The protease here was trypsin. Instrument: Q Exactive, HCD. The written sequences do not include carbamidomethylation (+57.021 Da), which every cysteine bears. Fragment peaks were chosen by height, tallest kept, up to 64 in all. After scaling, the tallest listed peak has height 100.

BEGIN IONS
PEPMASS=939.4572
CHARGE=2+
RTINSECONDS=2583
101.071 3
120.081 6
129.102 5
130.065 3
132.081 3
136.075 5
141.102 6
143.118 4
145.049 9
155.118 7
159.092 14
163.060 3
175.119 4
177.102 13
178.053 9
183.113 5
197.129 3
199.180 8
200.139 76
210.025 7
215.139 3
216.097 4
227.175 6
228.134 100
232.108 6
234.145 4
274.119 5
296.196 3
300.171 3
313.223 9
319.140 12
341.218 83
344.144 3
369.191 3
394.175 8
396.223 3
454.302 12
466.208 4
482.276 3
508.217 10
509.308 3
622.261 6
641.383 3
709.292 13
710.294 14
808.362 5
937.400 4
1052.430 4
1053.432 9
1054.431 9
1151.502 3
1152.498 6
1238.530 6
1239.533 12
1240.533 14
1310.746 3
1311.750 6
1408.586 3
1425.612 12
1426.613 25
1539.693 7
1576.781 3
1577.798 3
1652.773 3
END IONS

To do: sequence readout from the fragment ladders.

For precursor m/z 939.4572 and charge 2+: neutral mass 1876.900 Da.

Series: y; read from: C-terminus; start: water plus a proton (19.018):
y2 234.145: +215.127 = a gap consistent with K + S
y3 394.175: +160.030 = C(+57.02)
y4 508.217: +114.042 = N
y5 622.261: +114.044 = N
y6 709.292: +87.031 = S
y7 808.362: +99.070 = V
y8 937.400: +129.038 = E
y9 1052.430: +115.030 = D
y10 1151.502: +99.072 = V
y11 1238.530: +87.028 = S
Gap from the last y ion to MH+: 639.38 = an open gap

With a proton (1.007) as the starting point, the b ladder from the N-terminus reads:
b2 228.134: +227.127 = a gap consistent with A + R, or L/I + N, or Q + V
b3 341.218: +113.084 = L/I
b4 454.302: +113.084 = L/I

Between the cleavages of b 454.302 and y 1238.530, by the precursor mass: 186.08 = W

Combined: [227.127]LLWSVDEVSNNC[215.127]. These steps give only the mass of each gap. I and L are not distinguished.

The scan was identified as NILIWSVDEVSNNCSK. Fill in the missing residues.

227.127 Da is NI, whose residues add up to 227.127.
215.127 Da is SK, whose residues add up to 215.127.
Total: 1876.899 Da calculated, 1876.900 Da from the precursor.

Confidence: 99%
Identified fragments: 129.102 -> y1-H2O | 159.092 -> imm W | 199.180 -> IL-CO internal | 200.139 -> a2 | 227.175 -> IL internal | 228.134 -> b2 | 234.145 -> y2 | 274.119 -> WS internal | 300.171 -> IW internal | 313.223 -> a3 | 341.218 -> b3 | 344.144 -> VDE internal | 394.175 -> y3 | 454.302 -> b4 | 508.217 -> y4 | 622.261 -> y5 | 709.292 -> y6 | 808.362 -> y7 | 937.400 -> y8 | 1052.430 -> y9 | 1151.502 -> y10 | 1238.530 -> y11